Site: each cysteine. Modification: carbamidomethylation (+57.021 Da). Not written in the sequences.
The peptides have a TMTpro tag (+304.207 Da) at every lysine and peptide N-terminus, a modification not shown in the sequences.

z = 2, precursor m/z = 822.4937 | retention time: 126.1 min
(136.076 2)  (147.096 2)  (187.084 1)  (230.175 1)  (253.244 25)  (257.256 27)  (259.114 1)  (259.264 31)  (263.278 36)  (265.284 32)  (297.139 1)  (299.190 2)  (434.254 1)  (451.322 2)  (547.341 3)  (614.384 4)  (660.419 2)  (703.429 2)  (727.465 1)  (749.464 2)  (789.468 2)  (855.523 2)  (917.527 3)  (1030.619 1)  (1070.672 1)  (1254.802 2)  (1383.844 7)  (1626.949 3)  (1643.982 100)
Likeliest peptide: EILEQLYK (0.90)
Modified residues: only the fixed ones; Calculated mass: 1642.9791 Da; Share of listed intensity explained: 41%; Cleavages seen: 7 of 7; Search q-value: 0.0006; Organism: Cricetulus griseus
Ions assigned: 136.076 immonium Y | 434.254 b1 | 451.322 y1 | 547.341 b2 | 614.384 y2 | 660.419 b3 | 727.465 y3 | 789.468 b4 | 855.523 y4 | 917.527 b5 | 1030.619 b6 | 1643.982 precursor

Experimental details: organism=Cricetulus griseus. Recorded for this sample: run type: fraction series; strain: CHO-K1 GS; material: cells; extract: tryptic peptides, high pH reversed-phase fraction; fraction: fraction 3. Protease for the digest: trypsin. Mass spectrometer: timsTOF Pro.